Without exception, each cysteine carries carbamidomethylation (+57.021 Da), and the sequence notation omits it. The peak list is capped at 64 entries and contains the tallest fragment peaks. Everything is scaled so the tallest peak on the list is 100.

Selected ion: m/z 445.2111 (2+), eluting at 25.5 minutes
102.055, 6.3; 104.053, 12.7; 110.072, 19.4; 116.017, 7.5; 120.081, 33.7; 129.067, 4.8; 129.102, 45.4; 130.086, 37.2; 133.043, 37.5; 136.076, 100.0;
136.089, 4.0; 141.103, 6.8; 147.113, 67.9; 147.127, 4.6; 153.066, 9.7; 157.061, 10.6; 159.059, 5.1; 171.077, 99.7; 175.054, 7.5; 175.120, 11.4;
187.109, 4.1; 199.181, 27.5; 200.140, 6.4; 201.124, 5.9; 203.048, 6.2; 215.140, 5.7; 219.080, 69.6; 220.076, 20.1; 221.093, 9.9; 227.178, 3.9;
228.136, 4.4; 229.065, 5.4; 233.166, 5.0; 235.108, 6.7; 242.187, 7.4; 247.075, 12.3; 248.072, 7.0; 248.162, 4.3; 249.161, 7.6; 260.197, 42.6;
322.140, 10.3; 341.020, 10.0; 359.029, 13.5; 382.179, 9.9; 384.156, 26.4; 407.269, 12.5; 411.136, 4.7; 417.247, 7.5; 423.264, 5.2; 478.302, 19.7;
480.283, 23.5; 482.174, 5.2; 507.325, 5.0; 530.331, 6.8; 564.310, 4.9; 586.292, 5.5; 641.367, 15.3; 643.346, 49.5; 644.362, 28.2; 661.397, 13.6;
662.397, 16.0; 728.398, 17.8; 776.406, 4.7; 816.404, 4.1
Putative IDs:
#1 DMYGYLK	99%
Theoretical neutral mass: 888.4051 Da
Error: +2.8 ppm
Order taken from the database: D1-M2
Fragment matches: 104.05 is imm. M; 129.10 is y1-H2O; 130.09 is y1-NH3; 136.08 is imm. Y; 147.11 is y1; 219.08 is a2; 229.07 is b2-H2O; 242.19 is y2-H2O; 247.08 is b2; 260.20 is y2; 384.16 is int(YGY); 423.26 is y3; 480.28 is y4; 643.35 is y5
Likely interfering peptide: CSYAFLK, charge 2, m/z 444.72; its peaks: 248.07 is b2; 407.27 is y3; 411.14 is b3; 478.30 is y4; 482.17 is b4; 641.37 is y5; 728.40 is y6

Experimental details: Sample conditions: organism: Plasmodium falciparum; strain: NF54; extract: streptavidin pull-down of biotinylated proteins; method: nanoLC-MS/MS Orbitrap Exploris 480 DDA positive mode. The digestion used trypsin. Which fragmentation method? HCD.